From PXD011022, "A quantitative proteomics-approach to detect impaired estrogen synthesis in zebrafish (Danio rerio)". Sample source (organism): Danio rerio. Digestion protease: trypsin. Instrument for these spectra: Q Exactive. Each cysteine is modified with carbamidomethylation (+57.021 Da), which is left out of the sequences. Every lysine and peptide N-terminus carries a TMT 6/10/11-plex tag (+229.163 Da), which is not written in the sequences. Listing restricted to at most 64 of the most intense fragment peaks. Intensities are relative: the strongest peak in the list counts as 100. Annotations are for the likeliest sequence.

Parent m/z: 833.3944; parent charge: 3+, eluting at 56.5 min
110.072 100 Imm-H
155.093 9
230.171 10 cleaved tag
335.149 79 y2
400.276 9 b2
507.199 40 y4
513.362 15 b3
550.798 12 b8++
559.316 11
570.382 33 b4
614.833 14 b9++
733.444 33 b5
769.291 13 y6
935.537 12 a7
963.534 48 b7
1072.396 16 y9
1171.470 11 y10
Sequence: GILGYTEHQVVSTDFN[Deamidated]GDCR
Est. probability: 0.99
Modifications: deamidation on N16 | Molecular formula: C104[13C]4H165N28[15N]O37S | Cleavages seen: 12 of 19 | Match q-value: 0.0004 | Protein match: Glyceraldehyde-3-phosphate dehydrogenase (gapdh, Q5XJ10) | Location: 270-289 | Taxon: Danio rerio | Measured neutral mass: 2497.161 Da